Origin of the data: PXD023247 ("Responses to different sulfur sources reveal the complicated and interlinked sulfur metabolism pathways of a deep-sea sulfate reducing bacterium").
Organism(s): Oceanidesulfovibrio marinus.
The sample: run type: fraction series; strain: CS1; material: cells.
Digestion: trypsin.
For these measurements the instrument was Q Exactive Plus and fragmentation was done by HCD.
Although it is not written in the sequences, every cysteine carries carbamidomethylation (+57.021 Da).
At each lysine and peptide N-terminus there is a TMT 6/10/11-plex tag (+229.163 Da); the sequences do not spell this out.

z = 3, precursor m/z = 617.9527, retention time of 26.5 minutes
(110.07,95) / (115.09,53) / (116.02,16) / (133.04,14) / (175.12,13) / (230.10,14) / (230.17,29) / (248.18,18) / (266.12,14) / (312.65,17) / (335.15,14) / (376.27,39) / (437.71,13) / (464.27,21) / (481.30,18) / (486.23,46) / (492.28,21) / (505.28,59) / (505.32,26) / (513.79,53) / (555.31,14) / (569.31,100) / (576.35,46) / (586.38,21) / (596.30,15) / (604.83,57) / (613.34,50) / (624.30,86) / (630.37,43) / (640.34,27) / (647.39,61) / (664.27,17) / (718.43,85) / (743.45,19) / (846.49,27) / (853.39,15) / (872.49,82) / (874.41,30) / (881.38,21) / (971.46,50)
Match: AYCPCPPIEAECR (99%)
Modifications: only the fixed ones; Chemical formula: C75[13C]4H123N20[15N]O24S3; Monoisotopic mass: 1850.8317 Da; Error: +2.5 ppm; Bond coverage: 7 of 12; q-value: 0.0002; Species: Oceanidesulfovibrio marinus; Measured neutral mass: 1850.836 Da; Residues the ladder does not order: A1-Y2, P4-C5, P7-I8, E9-E11
Labelled peaks: immonium C(cam) (133.04), y1 (175.12), intact tag (230.17), y2 (335.15), y7++ (437.71), b2 (464.27), y8++ (486.23), a3 (596.30), b3 (624.30), y5 (664.27), a5 (853.39), y7 (874.41), b5 (881.38), y8 (971.46)